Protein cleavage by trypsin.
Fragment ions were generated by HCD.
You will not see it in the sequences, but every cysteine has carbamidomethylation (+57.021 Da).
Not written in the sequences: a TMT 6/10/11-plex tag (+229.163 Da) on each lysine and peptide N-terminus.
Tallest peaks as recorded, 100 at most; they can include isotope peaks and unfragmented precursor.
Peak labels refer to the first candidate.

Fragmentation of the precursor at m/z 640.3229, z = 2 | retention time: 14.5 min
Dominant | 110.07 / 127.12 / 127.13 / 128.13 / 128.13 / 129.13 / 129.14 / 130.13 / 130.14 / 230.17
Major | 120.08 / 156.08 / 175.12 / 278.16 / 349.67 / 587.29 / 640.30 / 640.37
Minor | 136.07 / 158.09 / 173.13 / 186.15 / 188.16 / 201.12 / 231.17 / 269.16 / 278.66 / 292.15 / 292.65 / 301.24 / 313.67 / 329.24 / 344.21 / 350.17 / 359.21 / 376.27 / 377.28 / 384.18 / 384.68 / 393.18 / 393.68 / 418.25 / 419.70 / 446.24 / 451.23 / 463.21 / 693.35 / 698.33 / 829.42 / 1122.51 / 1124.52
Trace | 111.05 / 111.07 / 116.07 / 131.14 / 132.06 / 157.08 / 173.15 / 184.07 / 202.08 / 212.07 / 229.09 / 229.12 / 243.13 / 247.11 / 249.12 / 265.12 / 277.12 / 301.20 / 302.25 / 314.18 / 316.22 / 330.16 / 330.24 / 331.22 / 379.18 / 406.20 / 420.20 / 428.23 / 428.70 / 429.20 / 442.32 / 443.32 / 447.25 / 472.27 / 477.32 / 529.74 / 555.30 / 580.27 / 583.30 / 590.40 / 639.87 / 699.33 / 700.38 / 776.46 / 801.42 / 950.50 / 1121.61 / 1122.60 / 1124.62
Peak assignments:
175.12,y1
451.23,y3
580.27,y4
693.35,y5
344.21,b1
472.27,b2
587.29,b3
700.38,b4
829.42,b5
158.09,y1-NH3
316.22,a1
801.42,a5
120.08,imm(F)
230.17,whole tag
127.12,reporter ion
127.13,reporter ion
128.13,reporter ion
128.13,reporter ion
129.13,reporter ion
129.14,reporter ion
130.13,reporter ion
130.14,reporter ion
131.14,reporter ion
231.17,whole tag isotope
First choice: NQDLEFER
Estimated confidence: almost certain
PTMs: only the fixed ones; Neutral mass: 1278.631 Da; Residues whose order the peaks leave open: F6-E7